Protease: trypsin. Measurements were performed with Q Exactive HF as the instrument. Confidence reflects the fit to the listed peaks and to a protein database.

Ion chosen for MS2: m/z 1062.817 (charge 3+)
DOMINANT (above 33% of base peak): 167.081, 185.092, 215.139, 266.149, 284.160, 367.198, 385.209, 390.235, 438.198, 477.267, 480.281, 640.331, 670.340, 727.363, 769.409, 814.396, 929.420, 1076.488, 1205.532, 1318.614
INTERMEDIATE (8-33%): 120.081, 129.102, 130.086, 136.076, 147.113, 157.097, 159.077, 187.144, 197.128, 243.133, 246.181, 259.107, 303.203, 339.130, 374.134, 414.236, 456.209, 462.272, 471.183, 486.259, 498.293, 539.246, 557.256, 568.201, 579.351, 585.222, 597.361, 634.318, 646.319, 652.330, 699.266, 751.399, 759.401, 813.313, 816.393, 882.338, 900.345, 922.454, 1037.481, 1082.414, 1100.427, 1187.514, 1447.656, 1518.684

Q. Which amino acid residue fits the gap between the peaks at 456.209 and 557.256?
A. Observed difference: 101.047. Matching residue: threonine (T). Residue mass: 101.048.

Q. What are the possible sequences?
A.
  GDPSVTLVGGPSGNDGGNSAEIEFDSSYSSGVK: 0.99

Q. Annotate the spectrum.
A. y1 +K 147.113, y2 +V 246.181, y3 +G 303.203, y4 +S 390.235, y5 +S 477.267, y6 +Y 640.331, y7 +S 727.363, y8 +S 814.396, y9 +D 929.420, y10 +F 1076.488, y11 +E 1205.532, y12 +I 1318.614, y13 +E 1447.656, y14 +A 1518.684, b5 456.209, b6 +T 557.256, b7 +L 670.340, b8 +V 769.409, y1-18 129.102, y1-17 130.086, y11-18 1187.514, b4-18 339.130, b5-18 438.198, b6-18 539.246, b7-18 652.330, b8-18 751.399, int. VG 157.097, int. SA 159.077, int. PS-18 167.081, int. PS 185.092, int. TL-28 187.144, int. TL-18 197.128, int. TL 215.139, int. EI 243.133, int. PSV-18 266.149, int. PSV 284.160, int. SGND 374.134, int. PSVT 385.209, int. PSGND 471.183, int. PSVTL 498.293, int. PSVTLV 597.361, F immonium 120.081, Y immonium 136.076